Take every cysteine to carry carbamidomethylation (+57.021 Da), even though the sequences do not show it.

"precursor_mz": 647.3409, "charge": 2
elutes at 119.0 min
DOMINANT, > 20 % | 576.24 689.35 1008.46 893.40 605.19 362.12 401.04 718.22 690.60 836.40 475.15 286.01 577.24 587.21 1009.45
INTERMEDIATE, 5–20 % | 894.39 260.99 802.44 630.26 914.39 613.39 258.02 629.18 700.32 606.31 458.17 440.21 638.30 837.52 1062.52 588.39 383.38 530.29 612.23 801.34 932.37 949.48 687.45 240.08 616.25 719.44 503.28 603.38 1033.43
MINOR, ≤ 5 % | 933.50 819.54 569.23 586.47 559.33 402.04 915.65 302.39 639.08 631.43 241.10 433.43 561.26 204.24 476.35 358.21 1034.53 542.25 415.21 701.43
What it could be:
1. DGLDGFITITGGK	99%
PTMs: none; Monoisotopic mass: 1292.6612 Da; Mass error: +4.6 ppm; Share of listed intensity explained: 79%; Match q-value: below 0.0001; Source protein: Anaerobic glycerol-3-phosphate dehydrogenase subunit A (glpA, P0A9C1); Location: 342-354; Organism: Escherichia coli; Neutral mass: 1292.667 Da; Order not shown by the fragments: D1-G2, G11-K13
Annotation: y3 = 260.99, y4 = 362.12, y5 = 475.15, y6 = 576.24, y7 = 689.35, y8 = 836.40, y9 = 893.40, y10 = 1008.46, y11²⁺ = 561.26, b3 = 286.01, b4 = 401.04, b6 = 605.19, b7 = 718.22, b9 = 932.37, b10 = 1033.43, b5-H2O = 440.21, b6-H2O = 587.21, b7-H2O = 700.32, b8-H2O = 801.34, b9-H2O = 914.39, a3 = 258.02, a11 = 1062.52, b5 or y5-NH3 = 458.17, prec-H2O²⁺ = 638.30, b4 isotope = 402.04, y6 isotope = 577.24, b6-H2O isotope = 588.39, b6 isotope = 606.31, b7-H2O isotope = 701.43, y8 isotope = 837.52, y9 isotope = 894.39, y10 isotope = 1009.45, b10 isotope = 1034.53

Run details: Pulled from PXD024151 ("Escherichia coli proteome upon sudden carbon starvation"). The origin of the sample is Escherichia coli. Recorded for this sample: material: cells. Protease for the digest: trypsin. Precursors were fragmented using CID; instrument: LTQ Orbitrap Elite. Low-resolution MS/MS; allow 0.5 m/z on fragment masses.